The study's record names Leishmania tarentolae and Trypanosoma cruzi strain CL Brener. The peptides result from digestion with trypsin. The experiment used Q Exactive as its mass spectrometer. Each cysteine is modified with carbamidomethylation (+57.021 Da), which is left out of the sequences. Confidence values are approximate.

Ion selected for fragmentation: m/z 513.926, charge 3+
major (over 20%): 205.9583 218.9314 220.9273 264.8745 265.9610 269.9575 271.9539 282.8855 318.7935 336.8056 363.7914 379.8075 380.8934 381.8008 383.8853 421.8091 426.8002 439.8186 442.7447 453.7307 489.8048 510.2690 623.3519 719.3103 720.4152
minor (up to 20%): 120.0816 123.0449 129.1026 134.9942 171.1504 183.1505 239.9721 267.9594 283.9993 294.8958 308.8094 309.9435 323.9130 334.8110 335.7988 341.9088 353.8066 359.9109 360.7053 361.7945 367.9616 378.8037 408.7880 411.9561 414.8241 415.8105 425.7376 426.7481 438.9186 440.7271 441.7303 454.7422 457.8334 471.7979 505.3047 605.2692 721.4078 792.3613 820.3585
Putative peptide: FRDADNTPLTYAR
Estimated probability: 90%
Elemental formula: C67H102N20O22
Theoretical neutral mass: 1538.7478 Da
Explained intensity: 11%
Protein match: Uncharacterized protein (Tc00.1047053504105.60, Q4DZA7)
Taxon: Trypanosoma cruzi
Precursor neutral mass: 1538.756 Da
Residues the ladder does not order: F1-D5, T10-R13
Explained peaks: 510.2690 -> y4, 623.3519 -> y5, 360.7053 -> y6^2+, 605.2692 -> b5, 719.3103 -> b6, 820.3585 -> b7, 792.3613 -> a7, 120.0816 -> imm(F)